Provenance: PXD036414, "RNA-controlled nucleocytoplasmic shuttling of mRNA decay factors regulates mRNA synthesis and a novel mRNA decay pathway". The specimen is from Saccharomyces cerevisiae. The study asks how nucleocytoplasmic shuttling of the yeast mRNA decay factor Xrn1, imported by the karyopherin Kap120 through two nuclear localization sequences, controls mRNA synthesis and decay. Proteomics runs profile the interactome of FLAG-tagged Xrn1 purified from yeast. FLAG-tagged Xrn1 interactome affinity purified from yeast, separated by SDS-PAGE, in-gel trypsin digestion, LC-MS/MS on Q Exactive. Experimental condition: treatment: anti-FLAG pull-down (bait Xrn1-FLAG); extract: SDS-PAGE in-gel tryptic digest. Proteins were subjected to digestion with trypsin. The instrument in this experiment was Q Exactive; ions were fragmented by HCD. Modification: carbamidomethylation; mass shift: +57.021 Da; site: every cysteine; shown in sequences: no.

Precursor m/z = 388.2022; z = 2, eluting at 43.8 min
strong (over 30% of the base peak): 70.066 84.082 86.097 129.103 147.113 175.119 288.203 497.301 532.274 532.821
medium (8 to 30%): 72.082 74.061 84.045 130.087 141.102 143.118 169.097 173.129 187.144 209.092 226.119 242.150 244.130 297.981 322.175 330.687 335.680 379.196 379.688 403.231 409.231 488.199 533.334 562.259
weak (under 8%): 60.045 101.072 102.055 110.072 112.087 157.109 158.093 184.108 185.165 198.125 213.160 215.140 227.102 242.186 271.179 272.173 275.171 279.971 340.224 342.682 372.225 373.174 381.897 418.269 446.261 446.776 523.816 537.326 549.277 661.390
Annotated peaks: 60.05 (S immonium), 86.10 (L/I immonium), 112.09 (R-NH3 immonium), 157.11 (y1-H2O), 158.09 (y1-NH3), 173.13 (a2), 175.12 (y1), 271.18 (y2-NH3), 288.20 (y2), 373.17 (b4), 379.20 (precursor-H2O++), 379.69 (precursor-NH3++), 403.23 (y3), 488.20 (b5)
Interpretation: ISGDDIR (possible, 45%); GISDDIR (unlikely, 15%)
Measured neutral mass: 774.390 Da